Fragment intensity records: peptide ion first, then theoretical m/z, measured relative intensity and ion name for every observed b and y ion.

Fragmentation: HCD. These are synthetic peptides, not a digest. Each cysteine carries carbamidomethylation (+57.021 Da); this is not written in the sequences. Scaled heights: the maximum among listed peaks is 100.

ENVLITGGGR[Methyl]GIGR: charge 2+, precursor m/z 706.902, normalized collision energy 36
175.119 / 16 y1, 232.140 / 5 y2,
244.093 / 93 b2, 343.161 / 100 b3,
343.706 / 2 y7++, 345.224 / 3 y3,
372.217 / 5 y8++, 402.246 / 17 y4,
422.741 / 8 y9++, 456.245 / 28 b4,
479.283 / 8 y10++, 535.825 / 13 y11++,
569.329 / 4 b5, 585.359 / 14 y12++,
642.381 / 32 y13++, 670.377 / 6 b6,
727.398 / 4 b7, 743.427 / 8 y8,
844.475 / 21 y9, 957.559 / 13 y10,
1011.558 / 4 b10, 1070.643 / 8 y11,
1238.685 / 7 b13

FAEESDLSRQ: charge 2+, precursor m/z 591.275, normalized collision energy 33
147.076 / 9 y1, 219.113 / 85 b2,
303.178 / 7 y2, 348.155 / 24 b3,
353.180 / 3 y6++, 390.210 / 35 y3,
477.198 / 6 b4, 482.223 / 2 y8++,
503.294 / 52 y4, 618.321 / 30 y5,
679.257 / 4 b6, 705.353 / 100 y6,
834.395 / 78 y7, 963.438 / 95 y8,
1034.475 / 41 y9, 1035.474 / 23 b9

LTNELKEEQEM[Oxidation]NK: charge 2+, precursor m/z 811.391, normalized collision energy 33
147.113 / 22 y1, 215.139 / 35 b2,
261.156 / 54 y2, 329.182 / 26 b3,
408.191 / 35 y3, 458.225 / 100 b4,
526.240 / 7 y8++, 537.234 / 22 y4,
571.309 / 21 b5, 582.782 / 21 y9++,
607.799 / 8 b10++, 647.303 / 15 y10++,
665.292 / 23 y5, 699.404 / 6 b6,
704.325 / 54 y11++, 738.338 / 4 b12++,
754.849 / 54 y12++, 794.335 / 39 y6,
828.446 / 24 b7, 923.378 / 80 y7,
957.489 / 22 b8, 1051.472 / 77 y8,
1085.547 / 14 b9, 1164.557 / 42 y9,
1214.590 / 11 b10, 1293.599 / 14 y10,
1361.625 / 6 b11, 1407.642 / 12 y11,
1475.668 / 5 b12

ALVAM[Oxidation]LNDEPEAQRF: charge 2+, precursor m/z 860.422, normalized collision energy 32
185.128 / 62 b2, 284.197 / 44 b3,
322.187 / 15 y2, 355.234 / 22 b4,
450.246 / 14 y3, 502.269 / 15 b5,
521.283 / 25 y4, 615.353 / 4 b6,
650.326 / 5 y5, 683.309 / 1 y11++,
718.827 / 1 y12++, 747.378 / 100 y6,
844.423 / 2 b8, 876.421 / 40 y7,
991.448 / 28 y8, 1105.491 / 53 y9,
1218.575 / 41 y10, 1365.610 / 10 y11,
1436.647 / 12 y12, 1535.716 / 2 y13

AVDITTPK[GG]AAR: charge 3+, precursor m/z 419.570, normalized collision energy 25
171.113 / 32 b2, 175.119 / 2 y1,
246.156 / 4 y2, 280.169 / 1 y4++,
286.140 / 17 b3, 317.193 / 10 y3,
328.696 / 91 y5++, 379.219 / 22 y6++,
399.224 / 5 b4, 429.743 / 20 y7++,
486.285 / 6 y8++, 500.271 / 4 b5,
543.799 / 19 y9++, 559.331 / 7 y4,
593.333 / 3 y10++, 656.384 / 100 y5,
757.432 / 34 y6, 858.479 / 54 y7

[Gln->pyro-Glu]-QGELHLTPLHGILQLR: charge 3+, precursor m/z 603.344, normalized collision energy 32
175.119 / 10 y1, 288.203 / 3 y2,
298.103 / 3 b3, 381.693 / 5 b7++,
416.262 / 9 y3, 418.759 / 62 y7++,
475.301 / 2 y8++, 523.827 / 25 y9++,
529.346 / 27 y4, 548.246 / 29 b5,
555.291 / 15 b10++, 574.351 / 18 y10++,
583.801 / 23 b11++, 630.893 / 10 y11++,
640.343 / 6 b12++, 642.430 / 16 y5,
661.330 / 16 b6, 696.885 / 3 b13++,
699.451 / 100 y6, 760.915 / 2 b14++,
762.378 / 26 b7, 817.457 / 1 b15++,
836.510 / 19 y7, 859.431 / 4 b8,
949.594 / 3 y8, 972.515 / 32 b9,
1046.647 / 6 y9, 1147.695 / 2 y10

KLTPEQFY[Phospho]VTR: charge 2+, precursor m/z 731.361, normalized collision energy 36
175.119 / 13 y1, 242.186 / 16 b2,
276.167 / 8 y2, 343.234 / 17 b3,
375.235 / 5 y3, 560.247 / 19 y8++,
610.771 / 8 y9++, 618.265 / 11 y4,
765.333 / 20 y5, 893.392 / 5 y6,
1022.434 / 15 y7, 1119.487 / 100 y8,
1220.535 / 22 y9, 1333.619 / 8 y10

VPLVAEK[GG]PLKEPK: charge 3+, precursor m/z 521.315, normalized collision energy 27
197.128 / 16 b2, 244.166 / 37 y2,
310.213 / 16 b3, 356.224 / 5 y6++,
409.281 / 5 b4, 477.293 / 11 y7++,
501.303 / 3 y4, 541.814 / 5 y8++,
577.332 / 50 y9++, 626.867 / 92 y10++,
659.890 / 16 b11++, 683.409 / 100 y11++,
711.440 / 16 y6, 731.935 / 84 y12++,
1153.658 / 3 y9

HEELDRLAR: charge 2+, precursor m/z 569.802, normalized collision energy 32
175.119 / 100 y1, 267.109 / 82 b2,
359.240 / 36 y3, 372.230 / 18 y6++,
396.151 / 18 b3, 436.751 / 73 y7++,
482.746 / 18 b8++, 501.272 / 27 y8++,
515.341 / 73 y4, 624.262 / 64 b5,
780.363 / 9 b6, 872.495 / 18 y7,
964.485 / 45 b8, 1001.537 / 18 y8

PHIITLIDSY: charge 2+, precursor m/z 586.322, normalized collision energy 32
182.081 / 100 y1, 235.119 / 80 b2,
269.113 / 68 y2, 338.213 / 1 b6++,
348.203 / 44 b3, 384.140 / 7 y3,
394.755 / 1 b7++, 452.269 / 4 b8++,
461.287 / 34 b4, 495.785 / 2 b9++,
497.224 / 3 y4, 562.335 / 42 b5,
675.419 / 88 b6, 788.503 / 23 b7,
903.530 / 26 b8, 990.562 / 9 b9

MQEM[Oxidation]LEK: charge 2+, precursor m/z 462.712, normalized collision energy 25
147.113 / 21 y1, 260.106 / 35 b2,
276.155 / 5 y2, 389.149 / 2 b3,
389.239 / 6 y3, 397.192 / 13 y6++,
536.184 / 4 b4, 536.275 / 10 y4,
649.268 / 2 b5, 665.317 / 100 y5,
778.311 / 3 b6, 793.376 / 70 y6

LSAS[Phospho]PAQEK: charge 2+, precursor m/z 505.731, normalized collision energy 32
147.113 / 10 y1, 201.123 / 37 b2,
276.155 / 8 y2, 286.656 / 5 y5++,
404.214 / 11 y3, 405.673 / 2 y7++,
449.189 / 7 y8++, 475.251 / 9 y4,
572.304 / 100 y5, 739.302 / 16 y6,
810.339 / 21 y7, 897.371 / 49 y8

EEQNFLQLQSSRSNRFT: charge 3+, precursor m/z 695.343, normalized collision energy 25
120.066 / 5 y1, 259.092 / 7 b2,
387.151 / 3 b3, 434.225 / 2 y7++,
477.741 / 16 y8++, 501.194 / 2 b4,
541.771 / 20 y9++, 598.313 / 44 y10++,
648.262 / 2 b5, 662.342 / 73 y11++,
718.884 / 100 y12++, 792.418 / 46 y13++,
849.440 / 56 y14++, 913.469 / 25 y15++

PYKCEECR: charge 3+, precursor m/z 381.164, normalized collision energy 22
175.119 / 5 y1, 335.150 / 14 y2,
441.184 / 29 y6++, 464.192 / 10 y3,
522.716 / 100 y7++, 593.235 / 5 y4,
753.265 / 19 y5